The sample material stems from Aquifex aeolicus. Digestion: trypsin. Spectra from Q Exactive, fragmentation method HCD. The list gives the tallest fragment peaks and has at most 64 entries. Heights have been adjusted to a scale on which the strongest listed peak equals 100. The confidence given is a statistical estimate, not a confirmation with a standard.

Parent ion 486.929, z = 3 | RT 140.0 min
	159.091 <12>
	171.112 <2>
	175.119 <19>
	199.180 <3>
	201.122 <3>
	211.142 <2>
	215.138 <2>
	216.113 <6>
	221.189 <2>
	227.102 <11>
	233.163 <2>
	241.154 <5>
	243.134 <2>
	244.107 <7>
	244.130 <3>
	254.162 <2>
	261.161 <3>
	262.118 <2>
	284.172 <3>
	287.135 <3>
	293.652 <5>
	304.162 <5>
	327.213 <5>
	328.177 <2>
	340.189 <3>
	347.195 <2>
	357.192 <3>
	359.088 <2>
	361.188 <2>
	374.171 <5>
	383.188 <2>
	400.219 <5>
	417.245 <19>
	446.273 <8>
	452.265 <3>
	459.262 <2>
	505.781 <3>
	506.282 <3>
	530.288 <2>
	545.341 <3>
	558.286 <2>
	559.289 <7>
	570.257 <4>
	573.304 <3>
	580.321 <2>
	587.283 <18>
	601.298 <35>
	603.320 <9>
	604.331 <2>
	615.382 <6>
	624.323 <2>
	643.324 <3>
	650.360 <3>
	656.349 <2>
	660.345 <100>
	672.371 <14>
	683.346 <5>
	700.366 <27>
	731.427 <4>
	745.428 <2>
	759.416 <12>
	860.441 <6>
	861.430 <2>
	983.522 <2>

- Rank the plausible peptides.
  IPEFNVVGWLER
Posterior probability: 99%
Runners-up: nothing close

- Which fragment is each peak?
  159.09 [immonium W], 175.12 [y1], 211.14 [b2], 215.14 [LE-CO internal], 216.11 [GW-CO internal], 227.10 [PE internal], 243.13 [LE internal], 244.11 [GW internal], 262.12 [FN internal], 287.14 [y2-NH3], 293.65 [y4-NH3^2], 304.16 [y2], 340.19 [b3], 357.19 [GWL internal], 361.19 [FNV internal], 374.17 [PEF internal], 400.22 [y3-NH3], 417.25 [y3], 573.30 [a5], 587.28 [PEFNV internal], 601.30 [b5], 603.32 [y4], 643.32 [y5-NH3], 660.35 [y5], 672.37 [a6], 683.35 [b6-NH3], 700.37 [b6], 759.42 [y6]